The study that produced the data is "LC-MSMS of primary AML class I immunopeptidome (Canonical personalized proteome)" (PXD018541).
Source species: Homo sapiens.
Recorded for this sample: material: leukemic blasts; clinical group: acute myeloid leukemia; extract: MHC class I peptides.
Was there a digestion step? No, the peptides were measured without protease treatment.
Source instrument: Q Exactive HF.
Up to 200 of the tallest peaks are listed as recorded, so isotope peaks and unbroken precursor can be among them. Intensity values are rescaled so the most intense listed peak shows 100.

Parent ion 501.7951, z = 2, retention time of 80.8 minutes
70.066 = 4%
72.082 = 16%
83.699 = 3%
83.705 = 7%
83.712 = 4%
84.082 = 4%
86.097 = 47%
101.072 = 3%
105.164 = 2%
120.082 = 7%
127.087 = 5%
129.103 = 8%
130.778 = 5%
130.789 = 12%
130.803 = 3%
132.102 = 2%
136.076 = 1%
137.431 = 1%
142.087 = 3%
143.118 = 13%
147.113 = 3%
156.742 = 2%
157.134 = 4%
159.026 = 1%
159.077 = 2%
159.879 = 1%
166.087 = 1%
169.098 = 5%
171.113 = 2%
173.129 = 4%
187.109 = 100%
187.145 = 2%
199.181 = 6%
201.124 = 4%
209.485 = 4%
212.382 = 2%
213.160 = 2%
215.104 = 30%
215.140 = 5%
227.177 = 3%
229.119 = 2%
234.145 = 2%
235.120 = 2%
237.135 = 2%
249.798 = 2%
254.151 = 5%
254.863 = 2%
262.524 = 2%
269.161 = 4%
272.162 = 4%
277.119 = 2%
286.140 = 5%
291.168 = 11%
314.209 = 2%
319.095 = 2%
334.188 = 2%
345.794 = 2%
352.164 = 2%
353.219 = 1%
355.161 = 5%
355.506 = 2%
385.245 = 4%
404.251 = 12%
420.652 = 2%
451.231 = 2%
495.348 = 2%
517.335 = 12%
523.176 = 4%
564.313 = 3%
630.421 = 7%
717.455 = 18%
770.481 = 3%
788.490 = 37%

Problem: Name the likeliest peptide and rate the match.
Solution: DVASIILGSK
How sure: near certain, 99%

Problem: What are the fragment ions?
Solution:
- 187.11: a2
- 86.10: immonium L/I
- 788.49: y8
- 215.10: b2
- 717.46: y7
- 72.08: immonium V
- 143.12: int(VA-CO)
- 404.25: y4
- 517.34: y5
- 291.17: y3
- 129.10: y1-H2O
- 630.42: y6
- 199.18: int(II-CO)
- 286.14: b3
- 355.16: b4-H2O
- 254.15: int(ASI-H2O)
- 201.12: int(SI)
- 385.25: int(ASII)
- 173.13: int(SI-CO)
- 84.08: immonium K-NH3
- 272.16: int(ASI)
- 147.11: y1
- 227.18: int(II)
- 770.48: y8-H2O
- 314.21: int(SII)
- 171.11: int(VA)
- 234.15: y2
- 159.08: int(AS)

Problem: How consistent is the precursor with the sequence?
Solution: The error is -0.1 ppm, given a calculated m/z of 501.7951.

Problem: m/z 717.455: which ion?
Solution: Peak at m/z 717.455, assigned y7: the last 7 residues (SIILGSK), charge 1+.